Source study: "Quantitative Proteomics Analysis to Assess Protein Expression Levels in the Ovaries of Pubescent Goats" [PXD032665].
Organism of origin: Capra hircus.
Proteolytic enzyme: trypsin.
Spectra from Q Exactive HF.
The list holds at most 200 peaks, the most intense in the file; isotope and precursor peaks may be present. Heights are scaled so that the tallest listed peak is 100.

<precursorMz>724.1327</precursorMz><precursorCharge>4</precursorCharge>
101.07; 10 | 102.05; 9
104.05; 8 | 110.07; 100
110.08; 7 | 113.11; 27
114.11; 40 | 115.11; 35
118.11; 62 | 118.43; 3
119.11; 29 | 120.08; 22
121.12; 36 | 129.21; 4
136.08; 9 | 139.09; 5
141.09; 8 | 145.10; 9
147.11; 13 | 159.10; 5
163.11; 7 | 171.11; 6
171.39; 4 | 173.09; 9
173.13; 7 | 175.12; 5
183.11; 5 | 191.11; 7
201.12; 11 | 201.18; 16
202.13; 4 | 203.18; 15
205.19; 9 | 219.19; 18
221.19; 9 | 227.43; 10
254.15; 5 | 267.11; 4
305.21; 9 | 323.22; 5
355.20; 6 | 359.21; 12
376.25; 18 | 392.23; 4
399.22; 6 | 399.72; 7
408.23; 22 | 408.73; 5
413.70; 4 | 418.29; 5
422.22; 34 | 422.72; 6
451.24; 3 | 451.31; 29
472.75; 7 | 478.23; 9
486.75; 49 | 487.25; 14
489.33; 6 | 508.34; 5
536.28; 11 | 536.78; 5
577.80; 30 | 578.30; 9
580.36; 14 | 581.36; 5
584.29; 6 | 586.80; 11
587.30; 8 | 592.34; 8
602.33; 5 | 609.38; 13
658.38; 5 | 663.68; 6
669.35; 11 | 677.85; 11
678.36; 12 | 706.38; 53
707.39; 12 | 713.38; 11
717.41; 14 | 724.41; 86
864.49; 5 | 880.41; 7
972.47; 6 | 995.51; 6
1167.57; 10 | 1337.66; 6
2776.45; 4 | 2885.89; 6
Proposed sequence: [iTRAQ8plex]-ALCNHEVTVTAIGIGDMFHEK[iTRAQ8plex] (firm)
Monoisotopic mass: 2892.5087 Da
Intensity explained: 65%
Bond coverage: 15 of 20
Protein: Collagen type VI alpha 2 chain (COL6A2, A0A8C2P5N3)
Organism: Capra hircus
Residues whose order the peaks leave open: V9-I12, G13-I14, G15-D16
Peak labels:
- 110.07: H immonium
- 118.11: tag reporter
- 706.38: b4
- 486.75: b6 2+
- 114.11: tag reporter
- 121.12: tag reporter
- 115.11: tag reporter
- 422.22: b5 2+
- 577.80: b8-H2O 2+
- 119.11: tag reporter
- 451.31: y1
- 113.11: tag reporter
- 376.25: b1
- 717.41: y3
- 580.36: y2
- 487.25: b6 2+ M+1
- 707.39: b4 M+1
- 359.21: y3 2+
- 586.80: b8 2+
- 677.85: b10-H2O 2+
- 536.28: b7 2+
- 201.12: int. VT
- 669.35: y9 2+
- 713.38: b11-H2O 2+
- 1167.57: y7
- 478.23: b6-NH3 2+
- 578.30: b8-H2O 2+ M+1
- 173.09: int. TA
- 102.05: E immonium
- 104.05: M immonium
- 587.30: b8 2+ M+1
- 592.34: b3
- 173.13: int. VT-CO
- 422.72: b5 2+ M+1
- 584.29: y7 2+
- 972.47: b6
- 1337.66: y9
- 995.51: y5
- 489.33: b2
- 536.78: b7 2+ M+1
- 864.49: y4
- 581.36: y2 M+1
- 267.11: int. HE
- 413.70: b5-NH3 2+
- 202.13: int. VT M+1